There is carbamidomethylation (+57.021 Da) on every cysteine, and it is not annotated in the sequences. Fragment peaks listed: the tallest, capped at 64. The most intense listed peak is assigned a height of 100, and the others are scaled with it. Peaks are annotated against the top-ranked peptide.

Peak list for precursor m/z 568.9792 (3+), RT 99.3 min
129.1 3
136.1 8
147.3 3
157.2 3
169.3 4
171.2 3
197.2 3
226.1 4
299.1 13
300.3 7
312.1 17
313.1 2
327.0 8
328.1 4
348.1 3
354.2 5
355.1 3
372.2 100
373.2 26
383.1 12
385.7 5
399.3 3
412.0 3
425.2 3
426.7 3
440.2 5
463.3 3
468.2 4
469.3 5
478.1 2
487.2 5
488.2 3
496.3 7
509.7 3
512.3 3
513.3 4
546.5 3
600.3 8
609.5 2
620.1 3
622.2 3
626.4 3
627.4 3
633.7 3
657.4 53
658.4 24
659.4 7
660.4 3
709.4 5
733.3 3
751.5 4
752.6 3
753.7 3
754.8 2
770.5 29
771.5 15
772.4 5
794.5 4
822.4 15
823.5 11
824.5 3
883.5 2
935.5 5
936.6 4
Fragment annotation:
147.3	y1 +K
372.2	y4 +PGA
487.2	y5 +D
600.3	y6 +L
657.4	y7 +G
770.5	y8 +I
385.7	y8++
883.5	y9 +I
440.2	b3 +YYL
822.4	b7
935.5	b8 +I
354.2	y4-H2O
733.3	b6-H2O
299.1	a2
136.1	Y immonium
373.2	y4 isotope
658.4	y7 isotope
Candidate: YYLPVDAIIGLDPGAK [99%]
Mods: none
Chemical formula: C81H125N17O23
Theoretical neutral mass: 1703.9134 Da
Precursor mass error: +1.4 ppm
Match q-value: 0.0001
Organism: Methylorubrum extorquens
Neutral mass: 1703.916 Da

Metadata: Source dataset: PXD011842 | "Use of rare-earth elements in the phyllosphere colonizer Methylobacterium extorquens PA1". Taxonomy: Methylorubrum extorquens PA1. Sample conditions: strain: PA1; material: bacterial cells. The sample was digested using trypsin. Instrument: Orbitrap Fusion; fragmentation: HCD. Fragment tolerance: 0.5 m/z.